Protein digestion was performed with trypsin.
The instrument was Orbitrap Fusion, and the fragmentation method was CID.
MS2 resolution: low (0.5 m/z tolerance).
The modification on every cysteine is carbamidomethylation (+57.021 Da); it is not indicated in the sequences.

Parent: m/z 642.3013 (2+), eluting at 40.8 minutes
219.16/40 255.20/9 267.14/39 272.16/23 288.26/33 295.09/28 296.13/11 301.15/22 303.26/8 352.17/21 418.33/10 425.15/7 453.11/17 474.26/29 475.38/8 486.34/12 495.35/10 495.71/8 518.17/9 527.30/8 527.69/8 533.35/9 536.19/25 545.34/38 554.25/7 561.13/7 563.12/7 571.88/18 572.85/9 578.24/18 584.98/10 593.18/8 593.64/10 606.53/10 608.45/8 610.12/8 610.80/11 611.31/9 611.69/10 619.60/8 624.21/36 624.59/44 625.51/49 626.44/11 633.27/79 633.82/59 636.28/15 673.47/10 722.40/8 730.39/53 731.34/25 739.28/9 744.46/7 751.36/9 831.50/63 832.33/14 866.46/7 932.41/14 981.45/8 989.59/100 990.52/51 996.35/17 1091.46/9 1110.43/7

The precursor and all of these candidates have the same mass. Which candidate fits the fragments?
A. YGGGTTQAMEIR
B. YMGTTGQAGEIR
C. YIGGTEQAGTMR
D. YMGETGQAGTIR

Option B: YMGTTGQAGEIR.

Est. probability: 99%
Ion assignments: 267.14 (a2), 288.26 (y2), 295.09 (b2), 352.17 (b3), 425.15 (a4), 453.11 (b4), 474.26 (y4), 475.38 (y4 isotope), 495.35 (y10++), 527.30 (y5-H2O), 536.19 (b5-H2O), 545.34 (y5), 554.25 (b5), 561.13 (y11++), 593.18 (b6-H2O), 611.31 (b6), 633.27 (precursor-H2O++), 673.47 (y6), 722.40 (b7-NH3), 730.39 (y7), 731.34 (y7 isotope), 739.28 (b7), 831.50 (y8), 832.33 (y8 isotope), 932.41 (y9), 989.59 (y10), 990.52 (y10 isotope), 996.35 (b10), 1091.46 (b11-H2O)